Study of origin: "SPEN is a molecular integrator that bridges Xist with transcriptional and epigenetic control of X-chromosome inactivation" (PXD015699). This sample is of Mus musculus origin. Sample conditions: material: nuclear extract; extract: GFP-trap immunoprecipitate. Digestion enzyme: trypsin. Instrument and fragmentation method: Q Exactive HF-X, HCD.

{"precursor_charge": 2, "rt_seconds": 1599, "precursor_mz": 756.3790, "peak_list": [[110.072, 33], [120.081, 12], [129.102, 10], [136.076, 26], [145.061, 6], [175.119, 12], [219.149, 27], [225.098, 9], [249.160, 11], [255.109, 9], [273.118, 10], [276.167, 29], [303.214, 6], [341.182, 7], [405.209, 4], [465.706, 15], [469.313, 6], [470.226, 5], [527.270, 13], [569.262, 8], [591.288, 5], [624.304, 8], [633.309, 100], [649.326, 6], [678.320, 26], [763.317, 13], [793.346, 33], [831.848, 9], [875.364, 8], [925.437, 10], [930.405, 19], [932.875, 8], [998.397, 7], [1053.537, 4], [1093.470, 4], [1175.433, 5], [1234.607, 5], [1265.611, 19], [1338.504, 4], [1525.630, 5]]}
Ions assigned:
m/z 120.08: imm(F)
m/z 129.10: y1-H2O
m/z 219.15: a2
m/z 303.21: y2
m/z 341.18: internal-PDK
m/z 470.23: internal-PDKE
m/z 527.27: y9 2+
m/z 624.30: y11-H2O 2+
m/z 633.31: y11 2+
m/z 649.33: y6
m/z 925.44: y8
m/z 1053.54: y9
m/z 1265.61: y11
First choice: FVPDKEFSGSDRK
Confidence: 90%
Formula: C67H102N18O22
Precursor mass error: +1.2 ppm
Share of listed intensity explained: 41%
Backbone bonds with an ion: 5 of 12
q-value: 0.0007
Protein's organism: Mus musculus
Observed mass: 1510.743 Da
Likely also present: GSQMDSHSSGSNYHDSWETR/3 at m/z 756.64, with b2 145.06, y1 175.12, b3 273.12, y2 276.17, y3 405.21, y4 591.29, y5 678.32, y6 793.35, y7 930.41, y8 1093.47, b12 1175.43, b13 1338.50, y13 1525.63